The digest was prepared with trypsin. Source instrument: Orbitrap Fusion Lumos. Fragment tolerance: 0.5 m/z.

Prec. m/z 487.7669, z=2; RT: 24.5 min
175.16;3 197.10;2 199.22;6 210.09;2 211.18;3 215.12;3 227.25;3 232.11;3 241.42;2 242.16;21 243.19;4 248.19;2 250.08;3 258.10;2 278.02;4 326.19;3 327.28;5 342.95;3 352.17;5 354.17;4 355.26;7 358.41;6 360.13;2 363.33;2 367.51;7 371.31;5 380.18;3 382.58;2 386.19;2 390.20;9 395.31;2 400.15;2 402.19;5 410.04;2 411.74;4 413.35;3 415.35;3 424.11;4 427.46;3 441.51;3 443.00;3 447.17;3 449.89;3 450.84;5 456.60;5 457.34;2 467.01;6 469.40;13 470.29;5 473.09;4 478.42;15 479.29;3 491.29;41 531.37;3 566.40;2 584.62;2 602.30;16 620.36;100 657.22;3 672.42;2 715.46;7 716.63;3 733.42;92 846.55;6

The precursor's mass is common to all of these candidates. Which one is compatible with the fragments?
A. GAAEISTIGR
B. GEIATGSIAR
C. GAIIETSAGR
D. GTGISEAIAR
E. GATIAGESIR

Option C, GAIIETSAGR.

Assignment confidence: firm
Annotated peaks:
y1 175.16
y2 232.11
y4 390.20
y5 491.29
y6 620.36
y7 733.42
y8 846.55
b3 242.16
b4 355.26
b7 672.42
y2-NH3 215.12
y6-H2O 602.30
a4 327.28